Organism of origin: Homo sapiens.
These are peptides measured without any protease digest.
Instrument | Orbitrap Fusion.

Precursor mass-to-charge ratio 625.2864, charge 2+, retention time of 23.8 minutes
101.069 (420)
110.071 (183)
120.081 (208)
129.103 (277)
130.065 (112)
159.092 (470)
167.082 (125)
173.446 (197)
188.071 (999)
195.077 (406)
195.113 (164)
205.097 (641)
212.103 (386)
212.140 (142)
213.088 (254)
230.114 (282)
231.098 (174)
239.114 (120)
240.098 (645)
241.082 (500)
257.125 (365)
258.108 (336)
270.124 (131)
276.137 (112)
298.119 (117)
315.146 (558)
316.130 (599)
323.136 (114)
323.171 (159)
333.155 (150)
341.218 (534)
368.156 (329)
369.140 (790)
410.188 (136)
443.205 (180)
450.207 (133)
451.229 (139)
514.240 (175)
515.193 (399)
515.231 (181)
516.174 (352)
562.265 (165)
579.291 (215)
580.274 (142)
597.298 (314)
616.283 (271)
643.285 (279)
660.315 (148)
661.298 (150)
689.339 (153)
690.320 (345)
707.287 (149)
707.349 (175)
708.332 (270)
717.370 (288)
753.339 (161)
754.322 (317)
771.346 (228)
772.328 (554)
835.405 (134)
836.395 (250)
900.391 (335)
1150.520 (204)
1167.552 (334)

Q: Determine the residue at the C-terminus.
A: W (tryptophan).

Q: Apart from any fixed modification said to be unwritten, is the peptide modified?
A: Yes. Reportable: oxidation on M4.

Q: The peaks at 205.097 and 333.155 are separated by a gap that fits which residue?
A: A gap of 128.058 fits glutamine (Q), residue mass 128.059.

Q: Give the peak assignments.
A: 159.092 = Imm-W, 205.097 = y1, 230.114 = a2, 240.098 = b2-H2O, 241.082 = b2-NH3, 257.125 = internal QQ, 258.108 = b2, 276.137 = internal M(ox)K, 315.146 = y2-H2O, 316.130 = y2-NH3, 333.155 = y2, 368.156 = b3-H2O, 369.140 = b3-NH3, 443.205 = y3-H2O, 450.207 = b7-H2O++, 514.240 = b8-H2O++, 515.193 = b4-H2O, 516.174 = b4-NH3, 597.298 = b5-CH4SO, 616.283 = precursor-H2O++, 643.285 = b5-H2O, 661.298 = b5, 717.370 = y5, 771.346 = b6-H2O, 772.328 = b6-NH3, 900.391 = b7-NH3

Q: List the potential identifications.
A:
1. QEQM(ox)KQQQW, probability 99%